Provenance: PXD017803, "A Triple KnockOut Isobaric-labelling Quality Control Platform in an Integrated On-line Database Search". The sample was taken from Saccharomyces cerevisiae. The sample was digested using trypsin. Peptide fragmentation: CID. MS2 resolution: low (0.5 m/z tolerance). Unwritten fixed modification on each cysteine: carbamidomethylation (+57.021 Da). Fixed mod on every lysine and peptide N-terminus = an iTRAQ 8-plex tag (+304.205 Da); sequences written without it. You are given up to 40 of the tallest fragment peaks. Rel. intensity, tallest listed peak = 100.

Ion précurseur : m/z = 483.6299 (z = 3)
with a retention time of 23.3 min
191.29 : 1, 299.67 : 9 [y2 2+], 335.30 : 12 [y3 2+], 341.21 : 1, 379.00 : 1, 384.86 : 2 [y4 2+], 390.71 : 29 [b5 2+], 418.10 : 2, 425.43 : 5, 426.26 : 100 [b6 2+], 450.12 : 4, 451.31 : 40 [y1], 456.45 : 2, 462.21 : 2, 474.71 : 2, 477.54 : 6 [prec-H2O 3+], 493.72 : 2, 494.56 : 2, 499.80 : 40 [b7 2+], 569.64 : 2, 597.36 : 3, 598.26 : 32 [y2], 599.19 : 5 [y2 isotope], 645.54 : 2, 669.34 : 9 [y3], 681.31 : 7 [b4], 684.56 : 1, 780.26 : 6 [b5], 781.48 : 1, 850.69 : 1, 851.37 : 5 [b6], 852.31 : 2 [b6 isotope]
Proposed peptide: GTAFVAFK (confident)
Molecular formula: C55[13C]14H109N15[15N]2O16; Calculated monoisotopic mass: 1447.8649 Da; Mass error: +2.1 ppm; Share of listed intensity explained: 90%; Bonds covered: 4 of 7; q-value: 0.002; Measured neutral mass: 1447.868 Da; Order not shown by the fragments: G1-F4